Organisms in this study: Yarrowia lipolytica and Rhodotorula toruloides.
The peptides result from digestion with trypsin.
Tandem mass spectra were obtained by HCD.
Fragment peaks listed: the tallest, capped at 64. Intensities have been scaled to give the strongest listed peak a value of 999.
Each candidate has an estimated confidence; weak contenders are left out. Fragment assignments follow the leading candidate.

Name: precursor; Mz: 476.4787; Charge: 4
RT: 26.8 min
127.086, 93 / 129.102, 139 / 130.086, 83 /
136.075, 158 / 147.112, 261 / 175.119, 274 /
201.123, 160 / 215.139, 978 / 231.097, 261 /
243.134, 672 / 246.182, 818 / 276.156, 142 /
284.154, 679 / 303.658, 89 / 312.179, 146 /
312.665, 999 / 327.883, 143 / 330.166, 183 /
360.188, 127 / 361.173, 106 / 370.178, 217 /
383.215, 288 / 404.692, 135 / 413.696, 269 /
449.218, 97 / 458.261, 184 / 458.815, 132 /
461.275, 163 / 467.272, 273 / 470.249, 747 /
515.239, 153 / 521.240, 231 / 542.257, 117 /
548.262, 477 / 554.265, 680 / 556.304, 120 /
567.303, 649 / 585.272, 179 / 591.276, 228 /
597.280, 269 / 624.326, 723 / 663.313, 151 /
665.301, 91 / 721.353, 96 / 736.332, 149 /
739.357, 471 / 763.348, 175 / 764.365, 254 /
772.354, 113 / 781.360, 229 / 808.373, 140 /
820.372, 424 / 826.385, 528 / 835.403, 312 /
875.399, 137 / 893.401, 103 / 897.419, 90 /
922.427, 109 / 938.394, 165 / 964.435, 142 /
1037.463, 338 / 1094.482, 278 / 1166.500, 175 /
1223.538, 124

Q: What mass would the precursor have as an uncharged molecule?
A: The expression (m/z − 1.00728) × 4 evaluates to 1901.886 Da.

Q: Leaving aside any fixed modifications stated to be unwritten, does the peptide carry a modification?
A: No, nothing to report.

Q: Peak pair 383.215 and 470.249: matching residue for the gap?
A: Delta = 87.034; match: serine (S) (residue mass 87.032).

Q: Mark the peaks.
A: 136.08 (imm(Y)); 175.12 (y1); 215.14 (a2); 231.10 (ET internal); 243.13 (b2); 284.15 (y5 2+); 303.66 (y6-H2O 2+); 312.18 (y2); 312.67 (y6 2+); 361.17 (y7-H2O 2+); 370.18 (y7 2+); 383.22 (y3); 404.69 (y8-H2O 2+); 413.70 (y8 2+); 449.22 (y9 2+); 470.25 (y4); 521.24 (y14 3+); 554.27 (y15 3+); 567.30 (y5); 597.28 (y16 3+); 624.33 (y6); 721.35 (y7-H2O); 739.36 (y7); 772.35 (y14-H2O 2+); 781.36 (y14 2+); 808.37 (y8-H2O); 826.39 (y8); 897.42 (y9)

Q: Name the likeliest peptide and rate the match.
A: {"LEVYRDETASDGPSAHR": 0.99}

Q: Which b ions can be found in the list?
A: b2.